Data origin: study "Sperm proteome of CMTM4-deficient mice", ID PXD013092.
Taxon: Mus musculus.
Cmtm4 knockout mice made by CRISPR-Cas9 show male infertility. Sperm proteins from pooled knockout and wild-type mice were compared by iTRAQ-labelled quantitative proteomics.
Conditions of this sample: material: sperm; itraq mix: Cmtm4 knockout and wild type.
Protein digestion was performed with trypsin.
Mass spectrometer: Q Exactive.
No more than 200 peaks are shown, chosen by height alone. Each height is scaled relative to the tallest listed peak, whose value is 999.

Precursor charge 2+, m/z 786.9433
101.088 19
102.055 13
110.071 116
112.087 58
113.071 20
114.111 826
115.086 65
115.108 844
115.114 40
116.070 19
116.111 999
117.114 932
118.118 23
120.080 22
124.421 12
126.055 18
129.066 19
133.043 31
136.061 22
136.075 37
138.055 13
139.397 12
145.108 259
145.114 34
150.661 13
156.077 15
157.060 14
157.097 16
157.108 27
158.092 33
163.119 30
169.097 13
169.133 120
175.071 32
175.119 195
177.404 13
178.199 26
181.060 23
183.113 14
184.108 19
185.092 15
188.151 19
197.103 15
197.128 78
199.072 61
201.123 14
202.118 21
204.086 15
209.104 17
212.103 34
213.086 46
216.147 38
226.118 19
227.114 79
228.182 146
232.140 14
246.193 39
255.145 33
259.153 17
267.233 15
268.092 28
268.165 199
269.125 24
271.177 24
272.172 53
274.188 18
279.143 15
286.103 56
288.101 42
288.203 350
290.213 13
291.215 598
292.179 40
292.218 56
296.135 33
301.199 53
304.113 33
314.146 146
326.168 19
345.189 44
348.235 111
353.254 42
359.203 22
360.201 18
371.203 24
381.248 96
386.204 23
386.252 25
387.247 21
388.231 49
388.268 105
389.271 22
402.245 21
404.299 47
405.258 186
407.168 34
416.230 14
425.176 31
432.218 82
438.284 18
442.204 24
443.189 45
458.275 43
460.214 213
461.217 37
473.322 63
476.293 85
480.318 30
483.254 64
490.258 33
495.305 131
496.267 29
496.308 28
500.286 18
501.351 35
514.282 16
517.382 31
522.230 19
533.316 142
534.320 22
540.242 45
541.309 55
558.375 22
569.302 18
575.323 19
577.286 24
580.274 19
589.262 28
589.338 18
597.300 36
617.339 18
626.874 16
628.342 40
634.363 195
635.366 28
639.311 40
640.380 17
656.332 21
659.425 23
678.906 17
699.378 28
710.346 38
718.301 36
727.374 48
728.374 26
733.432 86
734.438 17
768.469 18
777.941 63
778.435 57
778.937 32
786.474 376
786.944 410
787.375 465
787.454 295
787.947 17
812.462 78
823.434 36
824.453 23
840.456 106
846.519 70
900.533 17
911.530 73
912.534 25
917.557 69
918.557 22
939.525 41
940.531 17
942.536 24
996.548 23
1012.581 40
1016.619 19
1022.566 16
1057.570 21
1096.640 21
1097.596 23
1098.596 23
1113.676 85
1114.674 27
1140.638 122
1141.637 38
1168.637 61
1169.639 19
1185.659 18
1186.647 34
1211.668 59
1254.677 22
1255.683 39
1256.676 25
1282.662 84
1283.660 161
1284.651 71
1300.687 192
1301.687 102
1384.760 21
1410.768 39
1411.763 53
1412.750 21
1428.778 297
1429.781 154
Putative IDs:
1. [+42.0106]-SSSRPVALVTGANK[+144.1021] | 0.99
PTMs: acetylation on the N-terminus and an iTRAQ 4-plex tag on K14
Molecular formula: C64[13C]3H117N20[15N]O22
Monoisotopic mass: 1571.8753 Da
Intensity explained: 55%
Cleavages seen: 12 of 13
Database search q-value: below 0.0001
Species: Mus musculus
Stretches of unproven order: S1-S2
Matched peaks: 102.055 = a1; 112.087 = immonium R-NH3; 114.111 = reporter ion; 115.108 = reporter ion; 115.114 = reporter ion; 116.111 = reporter ion; 117.114 = reporter ion; 118.118 = reporter ion+i; 145.108 = whole tag; 199.072 = b2-H2O; 268.165 = int. PVA; 274.188 = y1-NH3; 286.103 = b3-H2O; 291.215 = y1; 292.218 = y1+i; 304.113 = b3; 381.248 = int. PVAL; 387.247 = y2-H2O; 388.231 = y2-NH3; 405.258 = y2; 432.218 = a4; 442.204 = b4-H2O; 443.189 = b4-NH3; 460.214 = b4; 461.217 = b4+i; 476.293 = y3; 480.318 = int. PVALV; 533.316 = y4; 534.320 = y4+i; 540.242 = b5-NH3; 617.339 = y5-NH3; 626.874 = y11-NH3²⁺; 628.342 = a6; 634.363 = y5; 635.366 = y5+i; 639.311 = b6-NH3; 656.332 = b6; 678.906 = y12²⁺; 699.378 = a7; 710.346 = b7-NH3; 727.374 = b7; 728.374 = b7+i; 733.432 = y6; 734.438 = y6+i; 777.941 = precursor-H2O²⁺; 786.944 = precursor²⁺; 812.462 = a8; 823.434 = b8-NH3; 840.456 = b8; 846.519 = y7; 900.533 = y8-NH3; 911.530 = a9; 912.534 = a9+i; 917.557 = y8; 918.557 = y8+i; 939.525 = b9; 940.531 = b9+i; 1016.619 = y9; 1022.566 = b10-H2O; 1096.640 = y10-NH3; 1097.596 = b11; 1098.596 = b11+i; 1113.676 = y10; 1114.674 = y10+i; 1140.638 = a12; 1141.637 = a12+i; 1168.637 = b12; 1169.639 = b12+i; 1254.677 = a13; 1282.662 = b13